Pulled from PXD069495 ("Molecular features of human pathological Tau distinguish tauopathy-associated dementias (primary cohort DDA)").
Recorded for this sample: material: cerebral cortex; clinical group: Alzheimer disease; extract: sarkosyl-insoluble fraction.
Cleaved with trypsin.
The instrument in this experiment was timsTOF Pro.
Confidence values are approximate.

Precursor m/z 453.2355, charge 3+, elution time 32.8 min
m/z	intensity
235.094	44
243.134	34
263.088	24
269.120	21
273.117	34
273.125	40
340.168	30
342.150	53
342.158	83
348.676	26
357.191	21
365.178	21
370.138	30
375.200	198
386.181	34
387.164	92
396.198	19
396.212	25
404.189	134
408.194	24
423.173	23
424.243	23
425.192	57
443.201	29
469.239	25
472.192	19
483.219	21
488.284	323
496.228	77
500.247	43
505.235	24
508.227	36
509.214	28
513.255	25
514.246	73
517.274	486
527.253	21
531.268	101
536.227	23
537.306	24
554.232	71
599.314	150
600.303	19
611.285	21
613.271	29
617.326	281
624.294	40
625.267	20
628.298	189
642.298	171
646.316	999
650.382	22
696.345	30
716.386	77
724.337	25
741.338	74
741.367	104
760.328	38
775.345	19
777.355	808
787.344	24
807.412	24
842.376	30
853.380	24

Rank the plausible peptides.
1. GFHTAQVELAER | 99%

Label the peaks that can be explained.
mz,ion
488.284,y4
617.326,y5
375.200,y3
642.298,b6
599.314,y5-H2O
741.367,b7
342.158,b3
496.228,b5-H2O
716.386,y6
514.246,b5
425.192,b4-H2O
624.294,b6-H2O
386.181,internal FHT
443.201,b4
724.337,b7-NH3
853.380,b8-NH3
357.191,y3-H2O
625.267,b6-NH3
600.303,y5-NH3

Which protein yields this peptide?
Protein Wnt-4 (WNT4, P56705), residues 314 to 325.

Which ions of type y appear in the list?
y3, y4, y5 and y6.